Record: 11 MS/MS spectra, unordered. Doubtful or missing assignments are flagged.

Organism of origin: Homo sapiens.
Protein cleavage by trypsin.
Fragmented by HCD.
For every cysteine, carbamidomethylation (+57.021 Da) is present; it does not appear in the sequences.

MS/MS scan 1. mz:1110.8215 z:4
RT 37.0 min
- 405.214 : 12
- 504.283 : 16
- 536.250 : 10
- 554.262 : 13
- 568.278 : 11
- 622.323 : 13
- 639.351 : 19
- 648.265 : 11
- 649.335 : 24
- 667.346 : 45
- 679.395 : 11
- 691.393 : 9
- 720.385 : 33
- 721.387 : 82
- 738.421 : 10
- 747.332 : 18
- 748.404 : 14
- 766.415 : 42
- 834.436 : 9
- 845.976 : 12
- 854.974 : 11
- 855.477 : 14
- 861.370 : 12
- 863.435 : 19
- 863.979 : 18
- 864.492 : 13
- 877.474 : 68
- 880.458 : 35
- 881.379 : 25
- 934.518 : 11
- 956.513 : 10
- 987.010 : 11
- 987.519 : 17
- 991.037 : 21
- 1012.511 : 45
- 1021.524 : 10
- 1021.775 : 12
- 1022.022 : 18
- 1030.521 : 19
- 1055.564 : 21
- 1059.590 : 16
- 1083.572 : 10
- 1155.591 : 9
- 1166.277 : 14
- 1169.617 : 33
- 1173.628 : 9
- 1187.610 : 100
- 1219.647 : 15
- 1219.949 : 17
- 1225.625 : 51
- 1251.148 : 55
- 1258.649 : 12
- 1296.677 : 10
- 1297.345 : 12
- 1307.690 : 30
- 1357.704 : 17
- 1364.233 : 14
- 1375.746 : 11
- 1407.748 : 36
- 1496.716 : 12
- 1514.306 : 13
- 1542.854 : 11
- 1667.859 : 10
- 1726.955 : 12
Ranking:
1. VYGSFLVNPESGYNVSLLYDLENLPASKDSIVHQAGM(ox)LKR [90%]
Annotation:
* 405.214 = int(GSFL)
* 536.250 = b5-H2O
* 554.262 = b5
* 639.351 = a6
* 648.265 = int(PESGYN)
* 649.335 = b6-H2O
* 667.346 = b6
* 691.393 = y6
* 738.421 = a7
* 748.404 = b7-H2O
* 766.415 = b7
* 834.436 = y22(3+)
* 863.435 = b8-NH3
* 877.474 = y16(2+)
* 880.458 = b8
* 956.513 = y8
* 991.037 = y18(2+)
* 1169.617 = y21(2+)
* 1187.610 = y32(3+)
* 1225.625 = y33(3+)
* 1251.148 = y22(2+)
* 1258.649 = y34(3+)
* 1307.690 = y23(2+)
* 1364.233 = y24(2+)
* 1375.746 = y25-CH4SO(2+)
* 1407.748 = y25(2+)
* 1514.306 = y27(2+)
* 1667.859 = y30(2+)

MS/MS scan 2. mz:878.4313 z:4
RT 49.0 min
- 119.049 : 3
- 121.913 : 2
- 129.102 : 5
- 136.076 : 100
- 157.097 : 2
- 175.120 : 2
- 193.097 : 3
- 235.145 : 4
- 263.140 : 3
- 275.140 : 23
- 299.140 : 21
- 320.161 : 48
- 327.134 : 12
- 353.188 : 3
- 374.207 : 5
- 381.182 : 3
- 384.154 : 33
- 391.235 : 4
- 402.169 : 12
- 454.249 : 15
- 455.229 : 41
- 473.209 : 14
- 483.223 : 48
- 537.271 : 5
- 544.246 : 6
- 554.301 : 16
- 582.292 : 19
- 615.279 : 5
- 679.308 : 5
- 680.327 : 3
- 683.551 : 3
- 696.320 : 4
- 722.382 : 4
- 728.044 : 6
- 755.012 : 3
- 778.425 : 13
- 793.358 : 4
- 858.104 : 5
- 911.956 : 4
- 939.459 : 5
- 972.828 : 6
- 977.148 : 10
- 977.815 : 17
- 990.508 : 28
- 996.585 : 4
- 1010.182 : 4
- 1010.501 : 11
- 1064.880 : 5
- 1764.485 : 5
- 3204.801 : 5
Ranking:
1. VGYYVNNEYLNPELRENPPMKPDFSQLQR [90%]
Annotation:
* 129.102 = a2
* 136.076 = imm. Y
* 157.097 = b2
* 175.120 = y1
* 235.145 = int(YV-CO)
* 263.140 = int(YV)
* 299.140 = int(YY-CO)
* 320.161 = b3
* 327.134 = int(YY)
* 384.154 = int(GYY)
* 454.249 = int(PPMK)
* 455.229 = a4
* 483.223 = b4
* 554.301 = a5
* 582.292 = b5
* 679.308 = b6-NH3
* 722.382 = y12(2+)
* 728.044 = y18(3+)
* 778.425 = y6
* 793.358 = b7-NH3
* 858.104 = y21(3+)
* 977.148 = y24(3+)
* 990.508 = y8
* 1010.182 = y25(3+)

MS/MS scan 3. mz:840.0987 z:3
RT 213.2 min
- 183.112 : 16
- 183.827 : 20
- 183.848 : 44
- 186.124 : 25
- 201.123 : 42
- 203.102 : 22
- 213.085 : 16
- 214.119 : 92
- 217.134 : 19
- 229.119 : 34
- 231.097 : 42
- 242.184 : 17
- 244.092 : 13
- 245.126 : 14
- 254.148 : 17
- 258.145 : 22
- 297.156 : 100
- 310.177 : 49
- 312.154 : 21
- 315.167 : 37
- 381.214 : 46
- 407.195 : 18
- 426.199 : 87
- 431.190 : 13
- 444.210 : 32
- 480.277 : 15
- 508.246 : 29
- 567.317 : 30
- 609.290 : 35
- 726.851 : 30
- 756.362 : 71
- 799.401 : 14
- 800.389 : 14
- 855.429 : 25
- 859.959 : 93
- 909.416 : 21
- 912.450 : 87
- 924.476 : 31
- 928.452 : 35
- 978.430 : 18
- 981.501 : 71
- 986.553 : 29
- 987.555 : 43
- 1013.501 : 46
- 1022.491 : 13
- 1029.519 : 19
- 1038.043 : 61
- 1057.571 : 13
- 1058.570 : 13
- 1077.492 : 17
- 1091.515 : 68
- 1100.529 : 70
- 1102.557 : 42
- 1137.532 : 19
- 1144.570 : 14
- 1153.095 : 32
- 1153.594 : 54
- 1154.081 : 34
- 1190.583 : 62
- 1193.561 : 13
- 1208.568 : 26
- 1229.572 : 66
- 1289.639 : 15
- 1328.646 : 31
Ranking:
1. (carb)-AVTELNEPLSNEDRNLLSVAYK [90%]
Annotation:
* 186.124 = a2
* 214.119 = b2
* 258.145 = int(SVA)
* 297.156 = b3-H2O
* 310.177 = y2
* 315.167 = b3
* 381.214 = y3
* 426.199 = b4-H2O
* 444.210 = b4
* 567.317 = y5
* 859.959 = y15(2+)
* 924.476 = y16(2+)
* 981.501 = y17(2+)
* 1038.043 = y18(2+)
* 1102.557 = y19(2+)
* 1144.570 = y20-NH3(2+)
* 1153.095 = y20(2+)
* 1153.594 = y20(2+) 13C

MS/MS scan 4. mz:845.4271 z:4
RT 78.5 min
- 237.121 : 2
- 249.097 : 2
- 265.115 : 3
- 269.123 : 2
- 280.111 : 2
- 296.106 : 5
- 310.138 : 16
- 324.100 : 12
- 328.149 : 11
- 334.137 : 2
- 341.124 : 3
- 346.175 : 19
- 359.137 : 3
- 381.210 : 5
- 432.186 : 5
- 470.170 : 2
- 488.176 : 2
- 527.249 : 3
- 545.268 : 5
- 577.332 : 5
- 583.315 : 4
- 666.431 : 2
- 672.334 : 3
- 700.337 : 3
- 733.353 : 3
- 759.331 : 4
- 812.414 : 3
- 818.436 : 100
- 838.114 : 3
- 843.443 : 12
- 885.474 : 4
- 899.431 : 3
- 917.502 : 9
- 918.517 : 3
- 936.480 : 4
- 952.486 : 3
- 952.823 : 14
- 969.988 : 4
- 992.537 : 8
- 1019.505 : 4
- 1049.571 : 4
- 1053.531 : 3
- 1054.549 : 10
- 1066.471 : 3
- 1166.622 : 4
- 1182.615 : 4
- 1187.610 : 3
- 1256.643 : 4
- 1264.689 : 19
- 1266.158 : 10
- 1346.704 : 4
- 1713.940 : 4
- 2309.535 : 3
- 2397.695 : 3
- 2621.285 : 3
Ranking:
1. VTYCPTEPGNYIINIKFADQHVPGSPFSVK [90%]
Annotation:
* 237.121 = int(TY-CO)
* 265.115 = int(TY)
* 269.123 = int(PGN)
* 296.106 = int(YC-CO)
* 310.138 = int(PTE-H2O)
* 324.100 = int(YC)
* 328.149 = int(PTE)
* 334.137 = int(FAD)
* 341.124 = int(CPT-H2O)
* 346.175 = b3-H2O
* 359.137 = int(CPT)
* 432.186 = int(PGNY)
* 488.176 = int(CPTE)
* 545.268 = int(PGNYI)
* 577.332 = y5
* 818.436 = y8
* 843.443 = y23(3+)
* 917.502 = y9
* 952.486 = y26(3+)
* 992.537 = y18(2+)
* 1054.549 = y10
* 1182.615 = y11
* 1187.610 = y21(2+)

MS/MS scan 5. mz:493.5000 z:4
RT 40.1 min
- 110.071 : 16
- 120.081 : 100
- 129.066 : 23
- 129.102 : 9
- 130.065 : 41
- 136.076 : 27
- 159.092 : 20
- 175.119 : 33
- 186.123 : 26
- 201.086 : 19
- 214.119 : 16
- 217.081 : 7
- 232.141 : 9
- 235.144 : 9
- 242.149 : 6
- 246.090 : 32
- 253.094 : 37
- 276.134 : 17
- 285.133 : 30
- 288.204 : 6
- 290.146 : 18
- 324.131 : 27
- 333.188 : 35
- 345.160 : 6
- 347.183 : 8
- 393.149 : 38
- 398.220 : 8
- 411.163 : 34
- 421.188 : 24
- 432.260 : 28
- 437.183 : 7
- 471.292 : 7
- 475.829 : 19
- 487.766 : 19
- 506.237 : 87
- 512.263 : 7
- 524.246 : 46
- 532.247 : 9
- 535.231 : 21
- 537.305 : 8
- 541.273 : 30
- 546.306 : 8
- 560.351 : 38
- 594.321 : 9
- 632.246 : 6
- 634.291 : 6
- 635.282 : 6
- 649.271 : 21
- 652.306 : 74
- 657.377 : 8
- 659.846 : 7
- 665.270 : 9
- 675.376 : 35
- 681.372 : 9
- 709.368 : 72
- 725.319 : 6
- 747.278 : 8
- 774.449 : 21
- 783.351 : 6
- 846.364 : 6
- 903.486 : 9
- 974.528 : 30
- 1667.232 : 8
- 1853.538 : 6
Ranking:
1. DHASIQMNVAEVDKVTGR via the M+1 peak [90%]
Annotation:
* 110.071 = imm. H
* 175.119 = y1
* 186.123 = int(NV-CO)
* 201.086 = int(AE)
* 214.119 = int(NV)
* 232.141 = y2
* 242.149 = int(IQ)
* 246.090 = int(MN)
* 253.094 = b2
* 324.131 = b3
* 333.188 = y3
* 345.160 = int(MNV)
* 393.149 = b4-H2O
* 411.163 = b4
* 432.260 = y4
* 487.766 = y9(2+)
* 506.237 = b5-H2O
* 524.246 = b5
* 537.305 = y10(2+)
* 560.351 = y5
* 594.321 = y11(2+)
* 634.291 = b6-H2O
* 635.282 = b6-NH3
* 652.306 = b6
* 657.377 = y6-H2O
* 659.846 = y12(2+)
* 675.376 = y6
* 774.449 = y7
* 783.351 = b7
* 903.486 = y8
* 974.528 = y9

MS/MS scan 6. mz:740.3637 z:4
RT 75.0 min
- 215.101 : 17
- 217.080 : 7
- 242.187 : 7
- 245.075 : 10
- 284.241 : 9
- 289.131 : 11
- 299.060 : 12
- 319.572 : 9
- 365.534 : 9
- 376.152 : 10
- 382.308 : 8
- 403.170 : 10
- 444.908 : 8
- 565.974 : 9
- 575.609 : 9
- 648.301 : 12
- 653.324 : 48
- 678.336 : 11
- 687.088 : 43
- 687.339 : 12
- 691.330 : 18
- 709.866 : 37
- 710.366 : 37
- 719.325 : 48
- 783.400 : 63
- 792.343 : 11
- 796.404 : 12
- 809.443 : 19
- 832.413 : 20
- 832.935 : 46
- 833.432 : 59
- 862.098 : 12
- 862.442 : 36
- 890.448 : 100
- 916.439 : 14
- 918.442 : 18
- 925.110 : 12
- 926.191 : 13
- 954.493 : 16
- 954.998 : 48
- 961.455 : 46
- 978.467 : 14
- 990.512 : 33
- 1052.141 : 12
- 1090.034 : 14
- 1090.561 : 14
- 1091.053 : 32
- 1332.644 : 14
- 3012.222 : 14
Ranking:
1. DVCKNYAEAKDVFLGMFLYEYARR [90%]
Annotation:
* 215.101 = b2
* 653.324 = y10(2+)
* 709.866 = y11(2+)
* 710.366 = y11(2+) 13C
* 783.400 = y12(2+)
* 832.935 = y13(2+)
* 833.432 = y13(2+) 13C
* 862.098 = y21(3+)
* 890.448 = y14(2+)
* 954.493 = y15(2+)

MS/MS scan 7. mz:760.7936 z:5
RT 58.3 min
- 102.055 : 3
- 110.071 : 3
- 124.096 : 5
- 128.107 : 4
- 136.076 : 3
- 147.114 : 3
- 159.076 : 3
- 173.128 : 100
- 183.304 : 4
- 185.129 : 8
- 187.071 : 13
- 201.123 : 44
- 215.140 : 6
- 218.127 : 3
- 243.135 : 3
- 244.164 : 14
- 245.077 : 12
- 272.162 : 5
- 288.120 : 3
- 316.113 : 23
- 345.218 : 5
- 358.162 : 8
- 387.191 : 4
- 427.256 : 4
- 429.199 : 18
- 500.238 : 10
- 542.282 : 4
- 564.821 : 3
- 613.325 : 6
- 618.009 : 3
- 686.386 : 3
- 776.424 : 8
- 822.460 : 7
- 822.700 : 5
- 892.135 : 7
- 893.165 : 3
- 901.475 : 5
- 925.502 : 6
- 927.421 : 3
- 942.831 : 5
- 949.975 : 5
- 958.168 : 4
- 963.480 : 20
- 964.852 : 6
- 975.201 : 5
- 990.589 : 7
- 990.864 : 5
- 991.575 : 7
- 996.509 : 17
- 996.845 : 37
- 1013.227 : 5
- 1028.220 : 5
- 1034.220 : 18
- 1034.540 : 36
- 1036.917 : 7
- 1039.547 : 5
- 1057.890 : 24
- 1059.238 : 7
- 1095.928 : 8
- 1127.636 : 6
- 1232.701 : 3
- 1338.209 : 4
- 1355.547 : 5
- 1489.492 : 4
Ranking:
1. SLADELALVDVLEDKLKGEMM(ox)DLQHGSLFLQTPK [45%]
2. SLADELALVDVLEDKLKGEM(ox)MDLQHGSLFLQTPK [45%]
Annotation (first sequence):
* 102.055 = imm. E
* 110.071 = imm. H
* 147.114 = y1
* 159.076 = int(AD-CO)
* 173.128 = a2
* 185.129 = int(LA)
* 187.071 = int(AD)
* 201.123 = b2
* 215.140 = int(EL-CO)
* 243.135 = int(EL)
* 244.164 = y2
* 245.077 = int(DE)
* 272.162 = b3
* 345.218 = y3
* 358.162 = int(DEL)
* 387.191 = b4
* 427.256 = int(ELAL)
* 429.199 = int(LADE)
* 892.135 = y23(3+)
* 963.480 = y25(3+)
* 996.509 = y26(3+)
* 996.845 = y26(3+) 13C
* 1034.220 = y27(3+)
* 1057.890 = y28(3+)
* 1127.636 = y10

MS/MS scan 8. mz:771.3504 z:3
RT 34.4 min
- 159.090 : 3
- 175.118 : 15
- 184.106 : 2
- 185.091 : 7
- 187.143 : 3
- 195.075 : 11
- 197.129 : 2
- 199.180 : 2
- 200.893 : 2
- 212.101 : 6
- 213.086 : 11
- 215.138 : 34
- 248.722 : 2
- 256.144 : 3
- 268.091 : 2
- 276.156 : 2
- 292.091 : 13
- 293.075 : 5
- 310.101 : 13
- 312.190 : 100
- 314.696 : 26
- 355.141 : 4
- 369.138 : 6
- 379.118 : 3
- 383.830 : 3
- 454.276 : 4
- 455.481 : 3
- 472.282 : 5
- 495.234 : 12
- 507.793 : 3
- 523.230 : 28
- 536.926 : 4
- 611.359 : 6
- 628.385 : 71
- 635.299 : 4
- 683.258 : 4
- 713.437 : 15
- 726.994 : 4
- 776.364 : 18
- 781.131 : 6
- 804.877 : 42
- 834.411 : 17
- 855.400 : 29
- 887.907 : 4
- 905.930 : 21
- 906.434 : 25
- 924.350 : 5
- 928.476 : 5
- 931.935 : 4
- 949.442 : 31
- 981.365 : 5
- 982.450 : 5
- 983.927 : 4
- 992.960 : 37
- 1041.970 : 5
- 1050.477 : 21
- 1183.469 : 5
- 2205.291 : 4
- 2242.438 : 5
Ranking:
1. NPDSSTTGPWCYTTDPTVRR via the M+1 peak [85%]
2. N(deam)PDSSTTGPWCYTTDPTVRR [5%]
Annotation (first sequence):
* 159.090 = imm. W
* 175.118 = y1
* 184.106 = a2
* 185.091 = int(PD-CO)
* 195.075 = b2-NH3
* 212.101 = b2
* 213.086 = int(PD)
* 310.101 = b3-NH3
* 314.696 = y5(2+)
* 454.276 = int(PTVR)
* 611.359 = y5-NH3
* 628.385 = y5
* 776.364 = y12(2+)
* 804.877 = y13(2+)
* 855.400 = y14(2+)
* 905.930 = y15(2+)
* 906.434 = y15(2+) 13C
* 928.476 = y8-NH3
* 949.442 = y16(2+)
* 992.960 = y17(2+)
* 1041.970 = y18-NH3(2+)
* 1050.477 = y18(2+)

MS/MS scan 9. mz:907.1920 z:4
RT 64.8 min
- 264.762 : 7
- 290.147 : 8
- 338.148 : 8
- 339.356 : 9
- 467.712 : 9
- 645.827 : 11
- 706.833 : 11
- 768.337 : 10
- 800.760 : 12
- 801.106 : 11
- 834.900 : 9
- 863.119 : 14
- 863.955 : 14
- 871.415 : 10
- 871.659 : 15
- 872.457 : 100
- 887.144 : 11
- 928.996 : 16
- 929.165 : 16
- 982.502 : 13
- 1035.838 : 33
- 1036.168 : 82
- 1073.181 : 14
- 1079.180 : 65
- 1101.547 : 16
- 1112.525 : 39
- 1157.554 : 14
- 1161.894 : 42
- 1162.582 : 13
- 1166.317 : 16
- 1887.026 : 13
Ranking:
1. AAFTECCQAADKAACLLPKLDELRDEGKASSAK via the M+1 peak [90%]
Annotation:
* 290.147 = b3
* 645.827 = y12(2+)
* 800.760 = y22(3+)
* 863.955 = y16-NH3(2+)
* 871.415 = y31(4+)
* 871.659 = y31(4+) 13C
* 872.457 = y16(2+)
* 928.996 = y17(2+)
* 929.165 = y26(3+)
* 982.502 = y27(3+)
* 1035.838 = y28(3+)
* 1036.168 = y28(3+) 13C
* 1112.525 = y30(3+)

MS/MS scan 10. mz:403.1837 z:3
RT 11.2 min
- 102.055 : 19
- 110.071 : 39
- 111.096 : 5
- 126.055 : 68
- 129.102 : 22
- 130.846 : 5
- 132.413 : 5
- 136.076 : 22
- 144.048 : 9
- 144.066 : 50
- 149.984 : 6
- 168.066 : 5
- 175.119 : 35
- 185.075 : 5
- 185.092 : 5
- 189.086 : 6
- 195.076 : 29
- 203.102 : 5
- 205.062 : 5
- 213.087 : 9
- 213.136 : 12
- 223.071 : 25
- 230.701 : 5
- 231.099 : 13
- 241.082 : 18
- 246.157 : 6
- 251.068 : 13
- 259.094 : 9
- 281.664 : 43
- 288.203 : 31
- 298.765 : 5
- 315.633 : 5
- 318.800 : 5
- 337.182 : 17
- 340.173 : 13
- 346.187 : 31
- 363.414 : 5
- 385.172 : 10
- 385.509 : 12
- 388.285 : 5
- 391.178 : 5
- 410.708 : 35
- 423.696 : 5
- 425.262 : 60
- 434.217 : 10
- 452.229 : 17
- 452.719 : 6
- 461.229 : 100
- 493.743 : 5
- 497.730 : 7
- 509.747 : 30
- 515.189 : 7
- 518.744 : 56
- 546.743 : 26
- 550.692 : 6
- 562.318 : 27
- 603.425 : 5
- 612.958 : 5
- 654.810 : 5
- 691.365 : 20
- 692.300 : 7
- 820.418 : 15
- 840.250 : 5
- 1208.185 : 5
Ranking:
1. (ac)-EDTEEHHLR [99%]
Annotation:
* 102.055 = imm. E
* 110.071 = imm. H
* 144.066 = a1
* 175.119 = y1
* 203.102 = int(TE-CO)
* 213.087 = int(TE-H2O)
* 213.136 = y3(2+)
* 231.099 = int(TE)
* 259.094 = a2
* 281.664 = y4(2+)
* 288.203 = y2
* 337.182 = y5-H2O(2+)
* 346.187 = y5(2+)
* 410.708 = y6(2+)
* 425.262 = y3
* 452.229 = y7-H2O(2+)
* 452.719 = y7-NH3(2+)
* 461.229 = y7(2+)
* 509.747 = y8-H2O(2+)
* 518.744 = y8(2+)
* 562.318 = y4
* 691.365 = y5
* 820.418 = y6

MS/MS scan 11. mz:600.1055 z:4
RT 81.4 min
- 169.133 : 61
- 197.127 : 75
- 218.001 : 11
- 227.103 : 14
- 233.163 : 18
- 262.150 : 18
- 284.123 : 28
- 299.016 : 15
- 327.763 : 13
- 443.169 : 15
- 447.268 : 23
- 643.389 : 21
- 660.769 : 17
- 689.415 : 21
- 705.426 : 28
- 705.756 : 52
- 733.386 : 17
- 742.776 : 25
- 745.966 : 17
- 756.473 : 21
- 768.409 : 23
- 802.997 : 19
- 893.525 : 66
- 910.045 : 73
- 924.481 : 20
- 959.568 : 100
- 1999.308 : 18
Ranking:
1. GPEPVVSQIIDKLKHINQLLR [90%]
Annotation:
* 169.133 = int(PV-CO)
* 197.127 = int(PV)
* 227.103 = int(PE)
* 284.123 = b3
* 447.268 = y7(2+)
* 643.389 = y5
* 689.415 = y11(2+)
* 705.426 = y18(3+)
* 705.756 = y18(3+) 13C
* 745.966 = y12(2+)
* 756.473 = y6
* 893.525 = y7
* 910.045 = y15(2+)
* 959.568 = y16(2+)